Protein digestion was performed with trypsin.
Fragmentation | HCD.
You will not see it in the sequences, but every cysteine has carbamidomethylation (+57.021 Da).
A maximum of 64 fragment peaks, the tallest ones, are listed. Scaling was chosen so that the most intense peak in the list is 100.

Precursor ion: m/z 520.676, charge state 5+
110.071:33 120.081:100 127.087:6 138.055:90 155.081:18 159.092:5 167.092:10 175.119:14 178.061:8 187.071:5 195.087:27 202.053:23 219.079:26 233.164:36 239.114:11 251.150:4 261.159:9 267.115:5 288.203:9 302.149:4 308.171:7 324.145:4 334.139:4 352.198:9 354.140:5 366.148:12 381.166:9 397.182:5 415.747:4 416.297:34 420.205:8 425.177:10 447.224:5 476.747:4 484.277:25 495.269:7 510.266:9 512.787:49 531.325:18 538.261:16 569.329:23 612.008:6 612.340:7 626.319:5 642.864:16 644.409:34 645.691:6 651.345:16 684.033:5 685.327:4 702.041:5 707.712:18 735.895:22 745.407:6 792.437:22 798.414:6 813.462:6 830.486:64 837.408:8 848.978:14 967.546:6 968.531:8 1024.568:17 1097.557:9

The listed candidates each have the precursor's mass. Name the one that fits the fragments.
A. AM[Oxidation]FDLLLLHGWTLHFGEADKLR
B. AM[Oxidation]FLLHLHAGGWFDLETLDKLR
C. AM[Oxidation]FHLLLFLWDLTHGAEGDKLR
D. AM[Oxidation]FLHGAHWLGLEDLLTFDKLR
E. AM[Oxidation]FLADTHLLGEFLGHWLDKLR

E, which is AM[Oxidation]FLADTHLLGEFLGHWLDKLR.

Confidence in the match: 0.99
Fragment matches:
- y1, 175.119
- y2, 288.203
- y3, 416.297
- y4, 531.325
- y5, 644.409
- y6, 830.486
- y6 2+, 415.747
- y7, 967.546
- y7 2+, 484.277
- y8, 1024.568
- y8 2+, 512.787
- y9 2+, 569.329
- y10 2+, 642.864
- y12 2+, 735.895
- y13 2+, 792.437
- y14 2+, 848.978
- y15 3+, 612.008
- y16 3+, 645.691
- y17 3+, 684.033
- y18 3+, 707.712
- y19 3+, 745.407
- b2, 219.079
- b3, 366.148
- y6-NH3, 813.462
- b2-CH4SO, 155.081
- b3-CH4SO, 302.149
- GH-CO internal, 167.092
- AD internal, 187.071
- GH internal, 195.087
- FL-CO internal, 233.164
- TH internal, 239.114
- HL internal, 251.150
- FL internal, 261.159
- LGH internal, 308.171
- HW internal, 324.145
- GEF internal, 334.139
- THL internal, 352.198
- DTH internal, 354.140
- GHW internal, 381.166
- ADTH internal, 425.177
- FLAD internal, 447.224
- H immonium, 110.071
- F immonium, 120.081
- W immonium, 159.092
- y15 3+ 13C, 612.340